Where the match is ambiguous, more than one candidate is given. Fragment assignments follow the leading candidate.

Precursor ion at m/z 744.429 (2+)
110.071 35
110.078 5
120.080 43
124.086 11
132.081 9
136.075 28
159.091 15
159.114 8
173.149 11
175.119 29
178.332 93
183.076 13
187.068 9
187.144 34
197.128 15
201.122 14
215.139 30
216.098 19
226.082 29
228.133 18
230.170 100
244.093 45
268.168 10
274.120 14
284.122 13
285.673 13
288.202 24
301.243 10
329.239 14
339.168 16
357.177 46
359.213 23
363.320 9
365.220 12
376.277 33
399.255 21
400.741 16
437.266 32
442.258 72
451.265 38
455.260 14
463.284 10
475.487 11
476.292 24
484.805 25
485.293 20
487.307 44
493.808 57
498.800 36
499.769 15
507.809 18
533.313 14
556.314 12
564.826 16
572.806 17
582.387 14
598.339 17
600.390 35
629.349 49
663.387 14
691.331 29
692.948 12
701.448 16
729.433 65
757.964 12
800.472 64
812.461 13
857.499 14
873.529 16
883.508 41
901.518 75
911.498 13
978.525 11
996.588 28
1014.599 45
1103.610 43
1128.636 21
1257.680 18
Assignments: 487.307: b2 +EK[TMT6plex], 600.390: b3 +L, 729.433: b4 +E, 800.472: b5 +A, 400.741: b5(2+), 901.518: b6 +T, 451.265: b6(2+), 1014.599: b7 +I, 507.809: b7(2+), 1128.636: b8 +N, 564.826: b8(2+), 1257.680: b9 +E, 629.349: b9(2+), 582.387: b3-18, 883.508: b6-18, 442.258: b6-18(2+), 996.588: b7-18, 498.800: b7-18(2+), 556.314: b8-17(2+), 873.529: a6, 339.168: internal INE-18, 357.177: internal INE, 230.170: cleaved tag
Best match: EK[TMT6plex]LEATINELV (fairly confident, 95%)
Explained intensity: 44% | Protein's organism: Homo sapiens | Measured neutral mass: 1486.843 Da | Stretches of unproven order: E1-K2, L10-V11

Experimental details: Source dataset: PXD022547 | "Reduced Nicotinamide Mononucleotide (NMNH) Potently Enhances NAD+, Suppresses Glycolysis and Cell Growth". Species: Homo sapiens. The sample: material: cultured cells. Digestion enzyme: trypsin. Which instrument and fragmentation? Orbitrap Fusion Lumos and HCD.